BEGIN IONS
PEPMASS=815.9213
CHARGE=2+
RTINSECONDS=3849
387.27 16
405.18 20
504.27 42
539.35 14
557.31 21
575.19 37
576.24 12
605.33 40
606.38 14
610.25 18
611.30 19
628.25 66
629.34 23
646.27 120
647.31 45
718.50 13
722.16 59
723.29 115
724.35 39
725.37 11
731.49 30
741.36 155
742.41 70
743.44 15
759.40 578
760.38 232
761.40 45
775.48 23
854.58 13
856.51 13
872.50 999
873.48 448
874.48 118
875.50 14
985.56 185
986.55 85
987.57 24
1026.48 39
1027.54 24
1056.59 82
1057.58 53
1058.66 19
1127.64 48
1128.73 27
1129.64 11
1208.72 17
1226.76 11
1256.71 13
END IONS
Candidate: STWEAALPGLTVEEK (very strong)
Modifications: none; Formula: C73H115N17O25; Monoisotopic mass: 1629.8250 Da; Mass error: +1.9 ppm; Matched intensity: 83%; Backbone bonds with an ion: 7 of 14; Residues the ladder does not order: S1-T2, W3-A5, G9-L10, T11-V12, E13-K15
Fragment assignments:
mz,ion
405.18,y3
557.31,b5-H2O
575.19,b5
576.24,b5 M+1
605.33,y5
606.38,y5 M+1
628.25,b6-H2O
629.34,b6-H2O M+1
646.27,b6
647.31,b6 M+1
722.16,y13++
741.36,b7-H2O
742.41,b7-H2O M+1
759.40,b7
760.38,b7 M+1
775.48,y7
872.50,y8
873.48,y8 M+1
985.56,y9
986.55,y9 M+1
1026.48,b10
1027.54,b10 M+1
1056.59,y10
1057.58,y10 M+1

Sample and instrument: Organisms in this study: Streptococcus agalactiae FSL S3-026 and Streptococcus dysgalactiae subsp. equisimilis SK1249. Proteolytic enzyme: trypsin. Fragments were measured at unit resolution, so match them within 0.5 m/z.